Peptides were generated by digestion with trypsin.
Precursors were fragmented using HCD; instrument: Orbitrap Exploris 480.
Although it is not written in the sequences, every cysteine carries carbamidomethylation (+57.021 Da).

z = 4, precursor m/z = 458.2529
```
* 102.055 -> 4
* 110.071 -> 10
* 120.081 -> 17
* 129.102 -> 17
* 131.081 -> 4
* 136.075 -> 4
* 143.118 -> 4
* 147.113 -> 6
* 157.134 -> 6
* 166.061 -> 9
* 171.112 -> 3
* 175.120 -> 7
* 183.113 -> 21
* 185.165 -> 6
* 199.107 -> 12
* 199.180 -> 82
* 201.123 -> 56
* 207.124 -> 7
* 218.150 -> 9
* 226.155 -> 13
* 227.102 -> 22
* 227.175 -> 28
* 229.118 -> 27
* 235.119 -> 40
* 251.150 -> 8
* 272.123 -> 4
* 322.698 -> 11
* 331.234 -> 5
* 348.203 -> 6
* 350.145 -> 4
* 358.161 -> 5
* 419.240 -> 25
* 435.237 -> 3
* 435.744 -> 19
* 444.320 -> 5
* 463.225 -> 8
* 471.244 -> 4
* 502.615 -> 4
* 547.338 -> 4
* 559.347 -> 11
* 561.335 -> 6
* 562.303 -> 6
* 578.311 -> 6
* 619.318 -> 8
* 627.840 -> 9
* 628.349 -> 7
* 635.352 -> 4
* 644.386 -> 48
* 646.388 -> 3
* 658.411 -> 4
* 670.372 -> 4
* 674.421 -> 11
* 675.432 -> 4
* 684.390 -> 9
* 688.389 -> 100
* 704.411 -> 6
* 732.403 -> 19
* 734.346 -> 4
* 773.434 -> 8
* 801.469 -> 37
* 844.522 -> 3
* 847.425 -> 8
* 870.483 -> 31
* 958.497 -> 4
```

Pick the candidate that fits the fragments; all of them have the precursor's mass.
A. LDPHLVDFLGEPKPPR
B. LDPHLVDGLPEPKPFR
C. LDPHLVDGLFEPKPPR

The answer is B, LDPHLVDGLPEPKPFR.

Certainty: 0.99
Explained peaks: y1 = 175.120, y3 = 419.240, y4 = 547.338, y5 = 644.386, y5^2+ = 322.698, y6 = 773.434, y7 = 870.483, y7^2+ = 435.744, y10^2+ = 578.311, y11^2+ = 627.840, y12^2+ = 684.390, b2 = 229.118, b4 = 463.225, b8 = 847.425, a2 = 201.123, a4 = 435.237, int VDG = 272.123, int PHL = 348.203, int DPH = 350.145, int PHLVDG = 619.318, Imm-E = 102.055, Imm-H = 110.071, Imm-F = 120.081
Likely co-fragmented peptide: LLEDLIAK (2+, m/z 457.78): y1 = 147.113, y2 = 218.150, b2 = 227.175, y3 = 331.234, y4 = 444.320, b4 = 471.244, y5 = 559.347, y6 = 688.389, y7 = 801.469